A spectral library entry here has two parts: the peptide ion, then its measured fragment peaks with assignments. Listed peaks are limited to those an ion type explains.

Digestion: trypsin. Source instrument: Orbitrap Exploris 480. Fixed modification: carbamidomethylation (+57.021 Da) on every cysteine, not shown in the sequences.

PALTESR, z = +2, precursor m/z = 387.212
- 676.361: 100 <y6>
- 605.323: 77 <y5>
- 141.102: 67 <a2>
- 169.097: 65 <b2>
- 492.240: 41 <y4>
- 262.150: 36 <y2>
- 175.119: 32 <y1>
- 245.124: 8 <y2-NH3>
- 391.191: 7 <y3>
- 158.092: 7 <y1-NH3>
- 658.351: 6 <y6-H2O>
- 112.087: 5 <imm(R-NH3)>
- 475.214: 4 <y4-NH3>
- 587.315: 4 <y5-H2O>
- 282.180: 4 <b3>
- 659.330: 3 <y6-NH3>
- 102.055: 3 <imm(E)>
- 215.137: 3 <internal LT>
- 588.302: 3 <y5-NH3>
- 197.128: 2 <internal LT-H2O>
Confidence: confident, 99%